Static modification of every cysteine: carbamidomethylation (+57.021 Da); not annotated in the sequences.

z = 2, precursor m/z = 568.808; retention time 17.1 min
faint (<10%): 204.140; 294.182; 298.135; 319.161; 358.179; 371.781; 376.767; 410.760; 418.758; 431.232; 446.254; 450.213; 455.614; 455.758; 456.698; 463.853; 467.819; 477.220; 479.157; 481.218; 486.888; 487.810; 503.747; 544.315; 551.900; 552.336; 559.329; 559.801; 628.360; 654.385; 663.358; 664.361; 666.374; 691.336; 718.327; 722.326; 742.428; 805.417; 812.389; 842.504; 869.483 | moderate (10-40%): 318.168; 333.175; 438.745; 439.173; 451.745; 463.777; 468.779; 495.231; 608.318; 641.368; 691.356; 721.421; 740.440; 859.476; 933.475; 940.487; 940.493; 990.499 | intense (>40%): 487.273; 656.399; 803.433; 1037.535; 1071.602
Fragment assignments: 333.18 is y3; 446.25 is y4; 656.40 is y6; 803.43 is y7; 940.49 is y8; 1037.54 is y9; 481.22 is b4; 691.36 is b6; 933.48 is b8; 990.50 is b9; 740.44 is b7-CH4SO; 869.48 is b8-CH4SO; 663.36 is a6; 559.80 is prec-H2O^2; 358.18 is internal M(ox)PL; 495.23 is internal HM(ox)PL
Likeliest peptide: VPHM(ox)PLIEGK
How sure: confident, 99%
Competing matches: -
Modified residues: oxidation on M4; Elemental formula: C51H85N13O14S; Monoisotopic mass: 1135.6060 Da; Share of listed intensity explained: 42%; From protein: Protein 4.1 (EPB41L2, A0A3Q1LWK1); Species: Bos taurus; Precursor neutral mass: 1135.601 Da; Order not shown by the fragments: P5-L6

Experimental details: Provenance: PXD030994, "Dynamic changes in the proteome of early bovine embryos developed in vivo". Sample species: Bos taurus. Recorded for this sample: strain: Holstein (donor dams); material: pooled embryos; setting: developed in vivo; time: 8-12 cell stage. Proteins were cut into peptides with trypsin. Instrument used: timsTOF Pro.